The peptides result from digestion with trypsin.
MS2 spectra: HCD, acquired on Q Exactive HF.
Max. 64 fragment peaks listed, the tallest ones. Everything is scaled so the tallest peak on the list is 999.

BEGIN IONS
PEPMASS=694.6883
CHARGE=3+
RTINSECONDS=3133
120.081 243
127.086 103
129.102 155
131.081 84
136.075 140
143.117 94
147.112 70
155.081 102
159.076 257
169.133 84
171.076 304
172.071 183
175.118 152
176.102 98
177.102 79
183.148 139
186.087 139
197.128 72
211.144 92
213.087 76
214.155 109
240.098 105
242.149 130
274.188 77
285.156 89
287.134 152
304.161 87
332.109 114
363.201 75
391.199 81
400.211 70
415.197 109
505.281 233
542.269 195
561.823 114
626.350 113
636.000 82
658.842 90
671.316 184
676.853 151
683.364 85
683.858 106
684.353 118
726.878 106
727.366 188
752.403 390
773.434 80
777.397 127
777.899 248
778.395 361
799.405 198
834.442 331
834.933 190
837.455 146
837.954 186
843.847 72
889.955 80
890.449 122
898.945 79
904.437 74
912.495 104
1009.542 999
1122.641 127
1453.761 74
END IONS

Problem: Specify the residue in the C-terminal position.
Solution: R, arginine.

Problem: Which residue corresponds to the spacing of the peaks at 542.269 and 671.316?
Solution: That is a gap of 129.047, so it matches glutamate (E) (residue mass 129.043).

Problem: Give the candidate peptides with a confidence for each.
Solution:
- TGQQLTSDQ[Deamidated]LPIKEGYFR (very high, 98%)

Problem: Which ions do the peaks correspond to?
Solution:
- immonium F, 120.081
- a2, 131.081
- immonium Y, 136.075
- b2, 159.076
- y1, 175.118
- int(GQ), 186.087
- int(LP), 211.144
- int(QL-CO), 214.155
- int(QL), 242.149
- b3, 287.134
- int(SDQ[Deamidated]), 332.109
- y6-H2O^2, 391.199
- y6^2, 400.211
- b4, 415.197
- y8^2, 505.281
- y4, 542.269
- y9^2, 561.823
- y10^2, 626.350
- y5, 671.316
- y11^2, 683.858
- y12^2, 727.366
- y13^2, 777.899
- y13^2 iso1, 778.395
- y6, 799.405
- y14^2, 834.442
- y15-NH3^2, 889.955
- y15-NH3^2 iso1, 890.449
- y7, 912.495
- y8, 1009.542
- y9, 1122.641
- y12, 1453.761

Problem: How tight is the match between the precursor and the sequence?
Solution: With a calculated m/z of 694.6883, the error comes to +0.1 ppm.

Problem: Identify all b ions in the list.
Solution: b2, b3 and b4.

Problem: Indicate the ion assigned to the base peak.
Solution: m/z 1009.542 is assigned as y8, that is, the last 8 residues (PIKEGYFR), charge 1+.

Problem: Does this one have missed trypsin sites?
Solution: Uncut after K13; total 1.